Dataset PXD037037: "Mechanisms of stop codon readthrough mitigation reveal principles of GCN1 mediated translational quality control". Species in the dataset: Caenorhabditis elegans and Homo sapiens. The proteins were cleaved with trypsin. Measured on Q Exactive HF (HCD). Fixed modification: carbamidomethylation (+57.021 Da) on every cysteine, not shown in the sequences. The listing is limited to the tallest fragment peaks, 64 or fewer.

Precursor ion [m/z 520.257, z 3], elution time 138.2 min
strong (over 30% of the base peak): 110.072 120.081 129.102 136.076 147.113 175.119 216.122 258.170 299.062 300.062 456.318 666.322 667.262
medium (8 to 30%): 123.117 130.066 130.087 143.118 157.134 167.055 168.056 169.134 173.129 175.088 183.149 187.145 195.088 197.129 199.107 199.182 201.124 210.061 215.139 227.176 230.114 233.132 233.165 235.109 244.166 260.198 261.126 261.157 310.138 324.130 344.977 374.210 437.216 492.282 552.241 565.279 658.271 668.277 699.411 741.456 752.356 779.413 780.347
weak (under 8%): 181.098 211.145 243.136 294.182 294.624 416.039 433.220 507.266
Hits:
- HGELDDILTQFDR (99%)
PTMs: none
Molecular formula: C67H103N19O24
Monoisotopic mass: 1557.7423 Da
Protein match: Phosphotransferase (hxk-3, Q9N4A5)
Location: 256-268
Species: Caenorhabditis elegans
Order not fixed by the main ion series: H1-G2, Q10-D12
Ion assignments: 175.12 -> y1 | 565.28 -> y4 | 666.32 -> y5 | 779.41 -> y6 | 195.09 -> b2 | 324.13 -> b3 | 437.22 -> b4 | 552.24 -> b5 | 667.26 -> b6 | 780.35 -> b7 | 752.36 -> a7 | 110.07 -> imm H | 120.08 -> imm F